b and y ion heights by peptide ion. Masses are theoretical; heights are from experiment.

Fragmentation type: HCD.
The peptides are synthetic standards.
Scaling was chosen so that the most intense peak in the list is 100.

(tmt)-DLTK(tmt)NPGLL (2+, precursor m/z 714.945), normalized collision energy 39
#1 m/z 132.102 intensité 2 <y1>
#2 m/z 245.186 intensité 9 <y2>
#3 m/z 302.207 intensité 2 <y3>
#4 m/z 345.197 intensité 79 <b1>
#5 m/z 399.260 intensité 15 <y4>
#6 m/z 458.281 intensité 26 <b2>
#7 m/z 458.797 intensité 31 <b4²⁺>
#8 m/z 513.303 intensité 1 <y5>
#9 m/z 515.818 intensité 100 <b5²⁺>
#10 m/z 559.329 intensité 18 <b3>
#11 m/z 564.345 intensité 16 <b6²⁺>
#12 m/z 592.856 intensité 69 <b7²⁺>
#13 m/z 649.398 intensité 20 <b8²⁺>
#14 m/z 870.561 intensité 4 <y6>
#15 m/z 916.587 intensité 3 <b4>
#16 m/z 971.609 intensité 4 <y7>
#17 m/z 1030.630 intensité 9 <b5>
#18 m/z 1084.693 intensité 4 <y8>

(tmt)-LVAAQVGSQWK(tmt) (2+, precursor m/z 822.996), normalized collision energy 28
#1 m/z 343.254 intensité 87 <b1>
#2 m/z 376.276 intensité 48 <y1>
#3 m/z 442.323 intensité 84 <b2>
#4 m/z 513.360 intensité 62 <b3>
#5 m/z 562.355 intensité 38 <y2>
#6 m/z 584.397 intensité 41 <b4>
#7 m/z 690.414 intensité 17 <y3>
#8 m/z 712.456 intensité 60 <b5>
#9 m/z 777.446 intensité 21 <y4>
#10 m/z 811.524 intensité 63 <b6>
#11 m/z 834.467 intensité 100 <y5>
#12 m/z 868.545 intensité 14 <b7>
#13 m/z 933.536 intensité 47 <y6>
#14 m/z 955.577 intensité 7 <b8>
#15 m/z 1061.594 intensité 34 <y7>
#16 m/z 1083.636 intensité 14 <b9>
#17 m/z 1132.631 intensité 38 <y8>
#18 m/z 1203.668 intensité 61 <y9>
#19 m/z 1269.715 intensité 13 <b10>
#20 m/z 1302.737 intensité 41 <y10>

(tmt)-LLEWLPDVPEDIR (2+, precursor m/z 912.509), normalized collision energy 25
#1 m/z 175.119 intensité 7 <y1>
#2 m/z 288.203 intensité 100 <y2>
#3 m/z 343.254 intensité 14 <b1>
#4 m/z 403.230 intensité 5 <y3>
#5 m/z 456.338 intensité 12 <b2>
#6 m/z 585.381 intensité 23 <b3>
#7 m/z 629.325 intensité 11 <y5>
#8 m/z 728.394 intensité 71 <y6>
#9 m/z 771.460 intensité 20 <b4>
#10 m/z 843.421 intensité 1 <y7>
#11 m/z 884.544 intensité 57 <b5>
#12 m/z 940.473 intensité 40 <y8>
#13 m/z 981.597 intensité 1 <b6>
#14 m/z 1053.557 intensité 10 <y9>
#15 m/z 1096.624 intensité 52 <b7>
#16 m/z 1195.692 intensité 15 <b8>
#17 m/z 1239.637 intensité 12 <y10>
#18 m/z 1368.679 intensité 8 <y11>
#19 m/z 1421.788 intensité 2 <b10>
#20 m/z 1481.763 intensité 9 <y12>
#21 m/z 1536.815 intensité 39 <b11>
#22 m/z 1649.899 intensité 3 <b12>

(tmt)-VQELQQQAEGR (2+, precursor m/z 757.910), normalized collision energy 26
#1 m/z 175.119 intensité 25 <y1>
#2 m/z 232.140 intensité 97 <y2>
#3 m/z 329.239 intensité 100 <b1>
#4 m/z 361.183 intensité 9 <y3>
#5 m/z 432.220 intensité 16 <y4>
#6 m/z 457.297 intensité 36 <b2>
#7 m/z 560.279 intensité 13 <y5>
#8 m/z 586.340 intensité 58 <b3>
#9 m/z 593.794 intensité 1 <y10²⁺>
#10 m/z 688.337 intensité 17 <y6>
#11 m/z 699.424 intensité 41 <b4>
#12 m/z 816.396 intensité 22 <y7>
#13 m/z 827.482 intensité 40 <b5>
#14 m/z 929.480 intensité 38 <y8>
#15 m/z 955.541 intensité 26 <b6>
#16 m/z 1058.522 intensité 20 <y9>
#17 m/z 1083.600 intensité 22 <b7>
#18 m/z 1154.637 intensité 14 <b8>
#19 m/z 1186.581 intensité 68 <y10>
#20 m/z 1283.679 intensité 38 <b9>
#21 m/z 1340.701 intensité 12 <b10>

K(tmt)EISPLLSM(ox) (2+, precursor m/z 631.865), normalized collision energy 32
#1 m/z 166.053 intensité 54 <y1>
#2 m/z 253.085 intensité 95 <y2>
#3 m/z 366.169 intensité 18 <y3>
#4 m/z 392.742 intensité 15 <b5²⁺>
#5 m/z 449.284 intensité 30 <b6²⁺>
#6 m/z 487.308 intensité 18 <b2>
#7 m/z 505.826 intensité 21 <b7²⁺>
#8 m/z 549.342 intensité 9 <b8²⁺>
#9 m/z 576.306 intensité 21 <y5>
#10 m/z 600.392 intensité 39 <b3>
#11 m/z 687.424 intensité 80 <b4>
#12 m/z 784.477 intensité 6 <b5>
#13 m/z 897.561 intensité 100 <b6>
#14 m/z 1010.645 intensité 96 <b7>
#15 m/z 1097.677 intensité 19 <b8>

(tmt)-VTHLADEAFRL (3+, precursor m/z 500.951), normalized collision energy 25
#1 m/z 132.102 intensité 2 <y1>
#2 m/z 284.176 intensité 85 <b3²⁺>
#3 m/z 288.203 intensité 3 <y2>
#4 m/z 329.239 intensité 2 <b1>
#5 m/z 340.718 intensité 100 <b4²⁺>
#6 m/z 376.237 intensité 65 <b5²⁺>
#7 m/z 430.286 intensité 9 <b2>
#8 m/z 433.750 intensité 45 <b6²⁺>
#9 m/z 435.271 intensité 10 <y3>
#10 m/z 467.753 intensité 11 <y8²⁺>
#11 m/z 498.272 intensité 26 <b7²⁺>
#12 m/z 506.309 intensité 23 <y4>
#13 m/z 533.790 intensité 9 <b8²⁺>
#14 m/z 567.345 intensité 96 <b3>
#15 m/z 635.351 intensité 31 <y5>
#16 m/z 750.378 intensité 74 <y6>
#17 m/z 821.415 intensité 98 <y7>
#18 m/z 934.499 intensité 16 <y8>

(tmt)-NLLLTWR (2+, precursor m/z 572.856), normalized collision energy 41
#1 m/z 175.119 intensité 87 <y1>
#2 m/z 344.213 intensité 52 <b1>
#3 m/z 361.198 intensité 14 <y2>
#4 m/z 457.297 intensité 85 <b2>
#5 m/z 462.246 intensité 11 <y3>
#6 m/z 570.381 intensité 100 <b3>
#7 m/z 575.330 intensité 13 <y4>
#8 m/z 683.465 intensité 50 <b4>
#9 m/z 688.414 intensité 13 <y5>
#10 m/z 784.513 intensité 22 <b5>
#11 m/z 801.498 intensité 13 <y6>

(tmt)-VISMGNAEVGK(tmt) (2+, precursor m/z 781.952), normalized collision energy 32
#1 m/z 329.239 intensité 100 <b1>
#2 m/z 376.276 intensité 43 <y1>
#3 m/z 433.297 intensité 63 <y2>
#4 m/z 442.323 intensité 60 <b2>
#5 m/z 529.355 intensité 40 <b3>
#6 m/z 532.366 intensité 43 <y3>
#7 m/z 660.395 intensité 26 <b4>
#8 m/z 661.408 intensité 21 <y4>
#9 m/z 717.417 intensité 19 <b5>
#10 m/z 732.445 intensité 24 <y5>
#11 m/z 831.460 intensité 23 <b6>
#12 m/z 846.488 intensité 16 <y6>
#13 m/z 902.497 intensité 21 <b7>
#14 m/z 903.510 intensité 55 <y7>
#15 m/z 1031.539 intensité 37 <b8>
#16 m/z 1034.550 intensité 25 <y8>
#17 m/z 1121.582 intensité 64 <y9>
#18 m/z 1130.608 intensité 22 <b9>
#19 m/z 1187.629 intensité 15 <b10>
#20 m/z 1234.666 intensité 56 <y10>

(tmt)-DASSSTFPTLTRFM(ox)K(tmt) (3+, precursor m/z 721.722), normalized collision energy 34
#1 m/z 335.693 intensité 3 <y3²⁺>
#2 m/z 345.197 intensité 100 <b1>
#3 m/z 376.276 intensité 70 <y1>
#4 m/z 416.234 intensité 36 <b2>
#5 m/z 503.266 intensité 24 <b3>
#6 m/z 523.311 intensité 11 <y2>
#7 m/z 590.298 intensité 20 <b4>
#8 m/z 619.860 intensité 19 <y8²⁺>
#9 m/z 670.380 intensité 19 <y3>
#10 m/z 677.330 intensité 19 <b5>
#11 m/z 693.394 intensité 7 <y9²⁺>
#12 m/z 743.918 intensité 4 <y10²⁺>
#13 m/z 747.393 intensité 26 <b12²⁺>
#14 m/z 778.378 intensité 47 <b6>
#15 m/z 787.434 intensité 7 <y11²⁺>
#16 m/z 820.928 intensité 4 <b13²⁺>
#17 m/z 830.950 intensité 8 <y12²⁺>
#18 m/z 874.466 intensité 9 <y13²⁺>
#19 m/z 894.445 intensité 7 <b14²⁺>
#20 m/z 909.985 intensité 15 <y14²⁺>
#21 m/z 925.446 intensité 45 <b7>
#22 m/z 1238.713 intensité 5 <y8>

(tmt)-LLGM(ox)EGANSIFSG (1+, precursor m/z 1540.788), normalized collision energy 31
#1 m/z 343.254 intensité 96 <b1>
#2 m/z 456.338 intensité 100 <b2>
#3 m/z 513.360 intensité 67 <b3>
#4 m/z 660.395 intensité 25 <b4>
#5 m/z 789.438 intensité 38 <b5>
#6 m/z 846.459 intensité 36 <b6>
#7 m/z 917.496 intensité 41 <b7>
#8 m/z 1031.539 intensité 47 <b8>
#9 m/z 1118.571 intensité 65 <b9>
#10 m/z 1231.655 intensité 49 <b10>
#11 m/z 1378.724 intensité 36 <b11>
#12 m/z 1465.756 intensité 14 <b12>

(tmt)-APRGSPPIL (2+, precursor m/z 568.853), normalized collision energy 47
#1 m/z 132.102 intensité 7 <y1>
#2 m/z 245.186 intensité 9 <y2>
#3 m/z 301.207 intensité 100 <b1>
#4 m/z 306.195 intensité 26 <b4²⁺>
#5 m/z 342.239 intensité 31 <y3>
#6 m/z 349.711 intensité 42 <b5²⁺>
#7 m/z 398.237 intensité 55 <b6²⁺>
#8 m/z 439.292 intensité 98 <y4>
#9 m/z 446.764 intensité 74 <b7²⁺>
#10 m/z 503.306 intensité 2 <b8²⁺>
#11 m/z 554.361 intensité 7 <b3>
#12 m/z 698.415 intensité 10 <b5>
#13 m/z 739.446 intensité 1 <y7>
#14 m/z 795.467 intensité 2 <b6>
#15 m/z 836.499 intensité 9 <y8>
#16 m/z 892.520 intensité 1 <b7>

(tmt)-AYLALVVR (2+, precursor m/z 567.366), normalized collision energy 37
#1 m/z 175.119 intensité 85 <y1>
#2 m/z 274.187 intensité 6 <y2>
#3 m/z 301.207 intensité 26 <b1>
#4 m/z 373.256 intensité 4 <y3>
#5 m/z 464.271 intensité 22 <b2>
#6 m/z 486.340 intensité 4 <y4>
#7 m/z 557.377 intensité 13 <y5>
#8 m/z 577.355 intensité 28 <b3>
#9 m/z 648.392 intensité 88 <b4>
#10 m/z 670.461 intensité 14 <y6>
#11 m/z 761.476 intensité 100 <b5>
#12 m/z 833.524 intensité 32 <y7>
#13 m/z 860.544 intensité 49 <b6>
#14 m/z 959.613 intensité 13 <b7>

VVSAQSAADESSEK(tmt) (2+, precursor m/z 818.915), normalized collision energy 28
#1 m/z 199.144 intensité 22 <b2>
#2 m/z 286.176 intensité 16 <b3>
#3 m/z 357.213 intensité 11 <b4>
#4 m/z 376.276 intensité 37 <y1>
#5 m/z 485.272 intensité 14 <b5>
#6 m/z 505.318 intensité 12 <y2>
#7 m/z 572.304 intensité 8 <b6>
#8 m/z 592.350 intensité 37 <y3>
#9 m/z 640.812 intensité 18 <y10²⁺>
#10 m/z 643.341 intensité 11 <b7>
#11 m/z 676.331 intensité 15 <y11²⁺>
#12 m/z 679.382 intensité 49 <y4>
#13 m/z 719.847 intensité 24 <y12²⁺>
#14 m/z 808.425 intensité 53 <y5>
#15 m/z 923.452 intensité 82 <y6>
#16 m/z 994.489 intensité 100 <y7>
#17 m/z 1065.526 intensité 49 <y8>
#18 m/z 1152.558 intensité 80 <y9>
#19 m/z 1280.617 intensité 19 <y10>

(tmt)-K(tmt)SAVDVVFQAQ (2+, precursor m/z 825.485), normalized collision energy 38
#1 m/z 147.076 intensité 11 <y1>
#2 m/z 218.114 intensité 8 <y2>
#3 m/z 346.172 intensité 1 <y3>
#4 m/z 480.300 intensité 100 <b5²⁺>
#5 m/z 529.834 intensité 62 <b6²⁺>
#6 m/z 579.368 intensité 57 <b7²⁺>
#7 m/z 587.428 intensité 4 <b1>
#8 m/z 652.903 intensité 15 <b8²⁺>
#9 m/z 674.460 intensité 1 <b2>
#10 m/z 716.932 intensité 8 <b9²⁺>
#11 m/z 745.497 intensité 3 <b3>
#12 m/z 844.566 intensité 3 <b4>
#13 m/z 959.593 intensité 23 <b5>
#14 m/z 1058.661 intensité 13 <b6>
#15 m/z 1157.729 intensité 10 <b7>
#16 m/z 1304.798 intensité 3 <b8>